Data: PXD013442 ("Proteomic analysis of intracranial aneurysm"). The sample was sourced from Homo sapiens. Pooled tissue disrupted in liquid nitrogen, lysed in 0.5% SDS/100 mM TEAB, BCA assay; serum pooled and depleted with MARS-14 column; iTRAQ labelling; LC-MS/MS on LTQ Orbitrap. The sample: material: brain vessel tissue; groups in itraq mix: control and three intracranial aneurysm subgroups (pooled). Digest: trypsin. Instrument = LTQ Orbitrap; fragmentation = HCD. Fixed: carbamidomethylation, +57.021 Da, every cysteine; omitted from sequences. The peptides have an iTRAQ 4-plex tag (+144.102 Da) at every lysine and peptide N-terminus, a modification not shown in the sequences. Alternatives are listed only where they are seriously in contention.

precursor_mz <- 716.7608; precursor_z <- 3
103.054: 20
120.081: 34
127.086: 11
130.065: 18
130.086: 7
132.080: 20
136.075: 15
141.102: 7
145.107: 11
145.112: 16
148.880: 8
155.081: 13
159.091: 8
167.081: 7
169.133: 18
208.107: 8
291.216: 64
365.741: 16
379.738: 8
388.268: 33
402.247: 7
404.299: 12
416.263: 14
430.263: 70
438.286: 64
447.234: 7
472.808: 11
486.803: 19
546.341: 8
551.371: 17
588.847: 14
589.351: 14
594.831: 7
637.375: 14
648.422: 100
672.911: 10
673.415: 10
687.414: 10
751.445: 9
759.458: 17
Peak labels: 291.22 y_1 +K, 438.29 y_2 +F, 551.37 y_3 +L, 648.42 y_4 +P, 365.74 b_4^2, 430.26 b_5^2 +E, 486.80 b_6^2 +I, 588.85 b_8^2 +FG, 637.38 b_9^2 +P, 759.46 y_5-NH3, 127.09 int(GP-CO), 155.08 int(GP), 402.25 int(KE), 120.08 imm(F), 589.35 b_8^2 M+1
Proposed peptides:
1. IAKEEIFGPVQPLFK: 99%
PTMs: only the fixed ones
Intensity explained: 61%
Bond coverage: 9 of 14
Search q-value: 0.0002
From protein: Aldehyde dehydrogenase X, mitochondrial (ALDH1B1, P30837)
Taxon: Homo sapiens